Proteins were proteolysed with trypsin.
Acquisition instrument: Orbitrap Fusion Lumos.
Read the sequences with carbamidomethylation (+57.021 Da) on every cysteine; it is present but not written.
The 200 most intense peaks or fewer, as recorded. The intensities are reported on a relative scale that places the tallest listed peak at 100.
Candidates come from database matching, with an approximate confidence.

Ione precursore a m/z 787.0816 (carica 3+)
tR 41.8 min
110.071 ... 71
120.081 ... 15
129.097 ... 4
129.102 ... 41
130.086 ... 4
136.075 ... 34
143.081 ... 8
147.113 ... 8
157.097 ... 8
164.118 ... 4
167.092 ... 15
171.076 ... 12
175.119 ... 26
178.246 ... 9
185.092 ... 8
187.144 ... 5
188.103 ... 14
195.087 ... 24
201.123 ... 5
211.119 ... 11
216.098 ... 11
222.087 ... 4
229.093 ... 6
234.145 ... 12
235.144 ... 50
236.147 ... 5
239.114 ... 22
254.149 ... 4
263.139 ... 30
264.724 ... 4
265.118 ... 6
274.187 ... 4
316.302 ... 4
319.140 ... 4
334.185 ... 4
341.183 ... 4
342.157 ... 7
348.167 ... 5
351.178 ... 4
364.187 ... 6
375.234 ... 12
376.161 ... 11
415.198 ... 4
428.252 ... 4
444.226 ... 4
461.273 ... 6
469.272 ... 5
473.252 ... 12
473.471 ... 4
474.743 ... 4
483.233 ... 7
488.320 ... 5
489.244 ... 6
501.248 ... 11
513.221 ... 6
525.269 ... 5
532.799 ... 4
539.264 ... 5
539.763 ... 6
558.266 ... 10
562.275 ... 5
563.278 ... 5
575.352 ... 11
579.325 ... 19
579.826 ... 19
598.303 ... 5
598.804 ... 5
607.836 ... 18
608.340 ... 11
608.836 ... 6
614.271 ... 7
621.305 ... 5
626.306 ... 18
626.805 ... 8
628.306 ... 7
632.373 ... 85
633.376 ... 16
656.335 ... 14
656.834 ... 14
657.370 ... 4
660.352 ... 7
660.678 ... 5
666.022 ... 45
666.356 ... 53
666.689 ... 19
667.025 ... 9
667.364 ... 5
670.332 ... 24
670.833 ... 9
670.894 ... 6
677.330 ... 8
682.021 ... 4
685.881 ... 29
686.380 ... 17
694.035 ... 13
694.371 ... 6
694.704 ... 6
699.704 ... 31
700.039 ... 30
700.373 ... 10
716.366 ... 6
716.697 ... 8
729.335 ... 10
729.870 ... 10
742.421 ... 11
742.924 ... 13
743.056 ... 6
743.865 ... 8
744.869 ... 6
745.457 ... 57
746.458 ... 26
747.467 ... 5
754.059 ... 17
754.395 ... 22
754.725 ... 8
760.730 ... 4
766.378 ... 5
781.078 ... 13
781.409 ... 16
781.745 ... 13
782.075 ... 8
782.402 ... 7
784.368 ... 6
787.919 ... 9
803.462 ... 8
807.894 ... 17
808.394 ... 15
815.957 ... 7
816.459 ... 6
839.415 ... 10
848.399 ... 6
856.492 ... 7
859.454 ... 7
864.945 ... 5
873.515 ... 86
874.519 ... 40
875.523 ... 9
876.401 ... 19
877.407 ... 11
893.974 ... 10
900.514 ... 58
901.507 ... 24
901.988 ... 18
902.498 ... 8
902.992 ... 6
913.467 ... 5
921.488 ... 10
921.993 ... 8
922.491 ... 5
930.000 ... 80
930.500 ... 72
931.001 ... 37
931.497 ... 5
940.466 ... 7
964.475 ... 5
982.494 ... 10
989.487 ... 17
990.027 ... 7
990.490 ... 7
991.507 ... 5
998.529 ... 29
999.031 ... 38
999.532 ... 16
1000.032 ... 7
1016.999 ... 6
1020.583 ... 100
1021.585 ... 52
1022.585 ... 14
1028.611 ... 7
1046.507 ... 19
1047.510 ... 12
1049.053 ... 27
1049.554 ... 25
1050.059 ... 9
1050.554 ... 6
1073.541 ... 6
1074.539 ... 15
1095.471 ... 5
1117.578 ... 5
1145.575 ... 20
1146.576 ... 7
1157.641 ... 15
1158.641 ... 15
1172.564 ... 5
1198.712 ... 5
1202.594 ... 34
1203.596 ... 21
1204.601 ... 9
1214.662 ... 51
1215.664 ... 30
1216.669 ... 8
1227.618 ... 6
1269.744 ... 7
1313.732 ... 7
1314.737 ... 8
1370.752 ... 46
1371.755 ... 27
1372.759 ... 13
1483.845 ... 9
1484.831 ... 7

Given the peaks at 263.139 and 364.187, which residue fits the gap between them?
The observed gap, 101.048, agrees with the residue mass of threonine (T), 101.048.

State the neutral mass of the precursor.
By the relation M = (m/z − 1.00728) × 3, M is 2358.223 Da.

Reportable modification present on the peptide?
No, nothing to report.

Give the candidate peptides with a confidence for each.
VYTHGGNFIGVGHFQIGSITVR
Confidence: 99%
Close rivals: nothing close

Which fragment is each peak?
110.071	imm(H)
120.081	imm(F)
129.102	int(GV-CO)
136.075	imm(Y)
157.097	int(GV)
167.092	int(HG-CO)
175.119	y1
195.087	int(HG)
201.123	int(SI)
211.119	int(TH-CO)
229.093	int(GGN)
235.144	a2
236.147	a2 isotope
239.114	int(TH)
263.139	b2
265.118	int(YT)
274.187	y2
319.140	int(GNF)
342.157	int(GHF)
351.178	int(GVGH)
364.187	b3
375.234	y3
376.161	int(GGNF)
428.252	y8-H2O++
473.252	a4
483.233	b4-H2O
488.320	y4
501.248	b4
558.266	b5
575.352	y5
579.325	y10++
579.826	y10++ isotope
607.836	y11++
608.340	y11++ isotope
608.836	y11++ 2nd isotope
632.373	y6
633.376	y6 isotope
657.370	y12++
666.022	y19+++
666.356	y19+++ isotope
666.689	y19+++ 2nd isotope
667.025	y19+++ 3rd isotope
670.332	b13++
670.833	b13++ isotope
685.881	y13++
686.380	y13++ isotope
699.704	y20+++
700.039	y20+++ isotope
700.373	y20+++ 2nd isotope
729.335	b7
742.421	y14++
742.924	y14++ isotope
743.865	b14++
745.457	y7
746.458	y7 isotope
747.467	y7 2nd isotope
754.059	y21+++
754.395	y21+++ isotope
754.725	y21+++ 2nd isotope
781.078	p-H2O+++
781.409	p-H2O+++ isotope
781.745	p-H2O+++ 2nd isotope
782.075	p-H2O+++ 3rd isotope
807.894	b15++
808.394	b15++ isotope
815.957	y15++
816.459	y15++ isotope
856.492	y8-NH3
873.515	y8
874.519	y8 isotope
875.523	y8 2nd isotope
876.401	b8
877.407	b8 isotope
921.488	y18-NH3++
921.993	y18-NH3++ isotope
922.491	y18-NH3++ 2nd isotope
930.000	y18++
930.500	y18++ isotope
931.001	y18++ 2nd isotope
931.497	y18++ 3rd isotope
989.487	b9
990.490	b9 isotope
998.529	y19++
999.031	y19++ isotope
999.532	y19++ 2nd isotope
1000.032	y19++ 3rd isotope
1020.583	y9
1021.585	y9 isotope
1022.585	y9 2nd isotope
1046.507	b10
1047.510	b10 isotope
1049.053	y20++
1049.554	y20++ isotope
1050.059	y20++ 2nd isotope
1050.554	y20++ 3rd isotope
1117.578	a11
1145.575	b11
1146.576	b11 isotope
1157.641	y10
1158.641	y10 isotope
1202.594	b12
1203.596	b12 isotope
1204.601	b12 2nd isotope
1214.662	y11
1215.664	y11 isotope
1216.669	y11 2nd isotope
1313.732	y12
1314.737	y12 isotope
1370.752	y13
1371.755	y13 isotope
1372.759	y13 2nd isotope
1483.845	y14